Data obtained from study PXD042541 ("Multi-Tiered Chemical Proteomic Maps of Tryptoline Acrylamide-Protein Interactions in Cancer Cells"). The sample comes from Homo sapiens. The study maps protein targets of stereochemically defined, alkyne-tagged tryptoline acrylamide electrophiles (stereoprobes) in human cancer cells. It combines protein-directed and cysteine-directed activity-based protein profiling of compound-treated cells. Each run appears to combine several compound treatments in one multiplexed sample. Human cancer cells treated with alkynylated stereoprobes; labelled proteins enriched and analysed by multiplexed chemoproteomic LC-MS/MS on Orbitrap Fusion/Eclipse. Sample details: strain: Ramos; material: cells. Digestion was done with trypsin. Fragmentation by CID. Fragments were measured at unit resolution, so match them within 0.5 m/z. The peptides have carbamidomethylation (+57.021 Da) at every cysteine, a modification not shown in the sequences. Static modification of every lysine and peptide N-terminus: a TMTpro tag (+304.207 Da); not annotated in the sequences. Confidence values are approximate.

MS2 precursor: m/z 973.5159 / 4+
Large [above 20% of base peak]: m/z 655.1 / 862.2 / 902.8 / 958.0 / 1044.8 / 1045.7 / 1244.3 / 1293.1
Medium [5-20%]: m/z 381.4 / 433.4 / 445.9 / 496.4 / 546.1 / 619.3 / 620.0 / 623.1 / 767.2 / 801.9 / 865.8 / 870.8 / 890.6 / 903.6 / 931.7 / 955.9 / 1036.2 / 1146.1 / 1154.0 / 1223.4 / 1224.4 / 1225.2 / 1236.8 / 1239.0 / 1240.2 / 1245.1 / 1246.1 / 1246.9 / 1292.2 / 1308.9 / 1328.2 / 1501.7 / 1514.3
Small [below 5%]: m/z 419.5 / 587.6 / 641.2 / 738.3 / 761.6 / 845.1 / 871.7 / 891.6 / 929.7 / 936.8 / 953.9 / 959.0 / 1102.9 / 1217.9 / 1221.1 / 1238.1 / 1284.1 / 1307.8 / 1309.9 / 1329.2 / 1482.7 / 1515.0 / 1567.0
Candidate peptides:
1) QKPQM(+15.99)APPVSDPENSQGPAAGSSDEPGKR (firm, 99%)
Modifications: oxidation on M5; Chemical formula: C146[13C]21H271N41[15N]6O56S; Calculated mass: 3890.0050 Da; Intensity explained: 51%; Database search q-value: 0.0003; Protein match: Cell division cycle-associated protein 2 (CDCA2, Q69YH5); Protein positions: 946-974; Species: Homo sapiens; Stretches of unproven order: Q1-Q4, M5-A6, P7-V9, P12-E13, N14-Q16, G17-A19, G21-D24, P26-R29
Labelled peaks:
761.6	y4
381.4	y4^2+
890.6	y5
445.9	y5^2+
1236.8	y9
1307.8	y10
767.2	y13^2+
931.7	y16^2+
1044.8	y18^2+
1292.2	y23^2+
862.2	y23^3+
546.1	b4^2+
1308.9	b6
655.1	b6^2+
801.9	b9^2+
845.1	b10^2+
902.8	b11^2+
1293.1	b19^2+
433.4	b2^2+ or b1
891.6	y5 isotope
1309.9	b6 isotope